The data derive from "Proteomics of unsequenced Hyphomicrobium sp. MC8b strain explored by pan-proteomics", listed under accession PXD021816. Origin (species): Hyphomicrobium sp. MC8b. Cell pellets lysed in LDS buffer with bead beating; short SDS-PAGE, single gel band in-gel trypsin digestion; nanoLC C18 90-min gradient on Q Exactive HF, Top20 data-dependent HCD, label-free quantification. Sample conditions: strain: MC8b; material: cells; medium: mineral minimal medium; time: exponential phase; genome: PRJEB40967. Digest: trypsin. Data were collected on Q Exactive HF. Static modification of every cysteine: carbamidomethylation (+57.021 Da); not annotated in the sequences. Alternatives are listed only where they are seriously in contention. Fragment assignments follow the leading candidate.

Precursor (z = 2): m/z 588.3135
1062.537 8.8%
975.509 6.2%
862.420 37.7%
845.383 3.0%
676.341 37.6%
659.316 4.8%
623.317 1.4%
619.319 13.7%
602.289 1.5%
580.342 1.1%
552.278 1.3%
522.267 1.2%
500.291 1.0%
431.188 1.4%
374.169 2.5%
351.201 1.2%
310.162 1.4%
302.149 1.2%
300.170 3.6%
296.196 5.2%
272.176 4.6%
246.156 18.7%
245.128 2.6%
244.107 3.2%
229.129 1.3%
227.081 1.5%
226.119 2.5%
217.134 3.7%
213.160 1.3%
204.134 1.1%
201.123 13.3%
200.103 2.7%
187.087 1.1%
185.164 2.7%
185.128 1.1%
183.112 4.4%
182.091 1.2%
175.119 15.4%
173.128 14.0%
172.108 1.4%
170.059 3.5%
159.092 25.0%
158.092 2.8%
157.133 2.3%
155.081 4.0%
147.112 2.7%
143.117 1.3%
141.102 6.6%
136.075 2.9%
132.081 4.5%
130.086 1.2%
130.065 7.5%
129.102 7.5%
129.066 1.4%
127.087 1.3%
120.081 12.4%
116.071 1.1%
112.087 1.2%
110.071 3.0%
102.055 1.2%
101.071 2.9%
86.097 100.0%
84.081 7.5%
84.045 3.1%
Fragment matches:
  86.097 imm. L/I
  862.420 y7+
  676.341 y6+
  159.092 imm. W
  246.156 y2+
  175.119 y1+
  173.128 a2+
  619.319 y5+
  201.123 b2+
  120.081 imm. F
  1062.537 y9+
  975.509 y8+
  296.196 b3-H2O+
  659.316 y6-NH3+
  272.176 internal-IW-CO
  183.112 b2-H2O+
  155.081 internal-GP
  217.134 internal-PF-CO
  300.170 internal-IW
  244.107 internal-WG
  84.045 imm. E-H2O
  158.092 y1-NH3+
  245.128 internal-PF
  374.169 internal-PFE
  602.289 y5-NH3+
  310.162 y5++
  229.129 y2-NH3+
  127.087 internal-GP-CO
  302.149 internal-GPF
  102.055 imm. E
  112.087 imm. R-NH3
  522.267 y4+
  500.291 b4+
Possible sequences:
1) ISIWGPFEAR [near certain, 99%]
Modifications: none | Mass error: -0.9 ppm | Cleavages seen: 8 of 9 | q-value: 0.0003 | Neutral mass: 1174.612 Da